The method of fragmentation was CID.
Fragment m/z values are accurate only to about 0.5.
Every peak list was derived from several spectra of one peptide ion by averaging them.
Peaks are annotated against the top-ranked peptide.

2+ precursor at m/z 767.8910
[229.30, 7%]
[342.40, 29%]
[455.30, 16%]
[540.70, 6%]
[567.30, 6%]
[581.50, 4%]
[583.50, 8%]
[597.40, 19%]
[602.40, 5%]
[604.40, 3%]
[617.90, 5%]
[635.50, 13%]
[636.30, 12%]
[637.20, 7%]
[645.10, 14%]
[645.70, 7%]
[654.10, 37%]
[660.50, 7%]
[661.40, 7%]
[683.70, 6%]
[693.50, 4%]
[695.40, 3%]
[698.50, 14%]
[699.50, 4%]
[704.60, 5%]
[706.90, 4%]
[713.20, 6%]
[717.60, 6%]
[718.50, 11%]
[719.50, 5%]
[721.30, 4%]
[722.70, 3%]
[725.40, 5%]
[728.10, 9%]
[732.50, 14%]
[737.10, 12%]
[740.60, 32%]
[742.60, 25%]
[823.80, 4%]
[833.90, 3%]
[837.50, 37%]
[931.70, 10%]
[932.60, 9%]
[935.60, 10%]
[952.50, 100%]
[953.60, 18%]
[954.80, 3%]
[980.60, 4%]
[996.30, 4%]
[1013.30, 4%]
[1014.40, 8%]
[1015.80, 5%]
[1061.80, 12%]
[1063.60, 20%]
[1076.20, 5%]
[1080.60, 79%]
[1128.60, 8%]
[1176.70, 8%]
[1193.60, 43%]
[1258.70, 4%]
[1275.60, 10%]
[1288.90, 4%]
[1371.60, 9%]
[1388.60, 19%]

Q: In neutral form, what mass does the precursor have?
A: 1533.767 Da = 2 × (m/z − 1.00728).

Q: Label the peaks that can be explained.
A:
952.50 y8
1080.60 y9
1193.60 y10
837.50 y7
654.10 y11++
342.40 b3
1063.60 y9-NH3
1388.60 b12
597.40 y10++
953.60 y8 M+1
455.30 b4
698.50 b6
645.10 y11-H2O++
732.50 y6-H2O
635.50 y5
935.60 y8-NH3
1275.60 b11
1371.60 b12-NH3
1128.60 b10
1014.40 b9
583.50 b5
1176.70 y10-NH3
229.30 b2
699.50 b6 M+1
1258.70 b11-NH3

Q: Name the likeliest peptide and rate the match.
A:
#1 DLLLQDSDNNFLK | almost certain